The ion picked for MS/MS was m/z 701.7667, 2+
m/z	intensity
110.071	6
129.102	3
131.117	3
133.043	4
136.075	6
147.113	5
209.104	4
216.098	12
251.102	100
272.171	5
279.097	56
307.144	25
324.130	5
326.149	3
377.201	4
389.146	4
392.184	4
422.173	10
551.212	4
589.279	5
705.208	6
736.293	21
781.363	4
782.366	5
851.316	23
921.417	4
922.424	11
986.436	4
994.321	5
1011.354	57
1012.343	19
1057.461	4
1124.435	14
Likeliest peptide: DYIC(+57.02)DGQEDC(+57.02)K
Assignment confidence: 0.99
Lower-ranked matches: nothing close
Modified residues: carbamidomethylation on C4 and carbamidomethylation on C10 | Molecular formula: C55H83N15O24S2 | Explained intensity: 77%
Fragment assignments:
129.10  y1-H2O
133.04  imm. C(cam)
136.08  imm. Y
147.11  y1
251.10  a2
279.10  b2
307.14  y2
389.15  internal-IC(+57.02)D
392.18  b3
422.17  y3
551.21  y4
736.29  y6
851.32  y7
994.32  y8-NH3
1011.35  y8
1124.44  y9

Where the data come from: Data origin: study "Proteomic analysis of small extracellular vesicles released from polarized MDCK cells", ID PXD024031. Biological source: Canis lupus familiaris. Sample conditions: strain: MDCK; material: small extracellular vesicles (100,000 g pellet) from conditioned medium; medium: culture medium without fetal bovine serum. Proteins were cut into peptides with trypsin. Instrument = Q Exactive.